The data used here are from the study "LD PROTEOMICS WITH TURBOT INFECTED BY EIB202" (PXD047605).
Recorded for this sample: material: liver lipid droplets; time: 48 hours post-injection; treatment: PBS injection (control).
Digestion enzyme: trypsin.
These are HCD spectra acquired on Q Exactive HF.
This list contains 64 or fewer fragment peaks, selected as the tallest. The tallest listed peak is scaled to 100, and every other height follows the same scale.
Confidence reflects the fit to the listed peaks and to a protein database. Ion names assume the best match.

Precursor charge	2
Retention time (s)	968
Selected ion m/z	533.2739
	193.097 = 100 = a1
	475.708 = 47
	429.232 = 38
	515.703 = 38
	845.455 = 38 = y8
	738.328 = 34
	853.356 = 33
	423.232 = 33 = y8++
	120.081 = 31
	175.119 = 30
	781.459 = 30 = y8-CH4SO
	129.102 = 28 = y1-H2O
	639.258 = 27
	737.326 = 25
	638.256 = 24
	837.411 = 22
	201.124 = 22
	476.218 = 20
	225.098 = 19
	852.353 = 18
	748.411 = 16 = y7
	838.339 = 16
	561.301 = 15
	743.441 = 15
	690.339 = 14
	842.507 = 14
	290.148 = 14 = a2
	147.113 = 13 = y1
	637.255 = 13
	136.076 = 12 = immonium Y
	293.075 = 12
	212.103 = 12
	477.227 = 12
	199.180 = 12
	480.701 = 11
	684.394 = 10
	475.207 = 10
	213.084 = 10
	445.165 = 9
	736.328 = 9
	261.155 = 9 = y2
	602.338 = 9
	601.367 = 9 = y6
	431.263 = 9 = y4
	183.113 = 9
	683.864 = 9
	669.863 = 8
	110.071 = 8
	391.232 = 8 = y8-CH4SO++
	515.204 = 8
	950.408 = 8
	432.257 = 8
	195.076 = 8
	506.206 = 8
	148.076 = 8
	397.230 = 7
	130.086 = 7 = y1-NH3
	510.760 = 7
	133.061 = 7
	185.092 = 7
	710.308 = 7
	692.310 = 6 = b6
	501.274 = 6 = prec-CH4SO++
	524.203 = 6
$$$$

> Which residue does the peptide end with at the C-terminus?
That is lysine (K).

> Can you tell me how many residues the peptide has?
9 residues.

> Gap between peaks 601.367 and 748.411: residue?
Difference 147.044, in line with methionine (M) with oxidation (residue mass 147.035).

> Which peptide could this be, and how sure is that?
[Carbamidomethyl]-YPM[Oxidation]AVGLNK (high, 85%); alternatively something else (very low, 15%)

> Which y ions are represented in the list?
y1, y2, y4, y6, y7 and y8.

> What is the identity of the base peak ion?
The annotation at m/z 193.097 is a1, which stands for the first residue (Y), charge 1+, minus CO.

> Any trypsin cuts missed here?
No missed cleavages.

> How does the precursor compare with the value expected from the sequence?
theoretical_mz=533.2735; error=+0.7 ppm.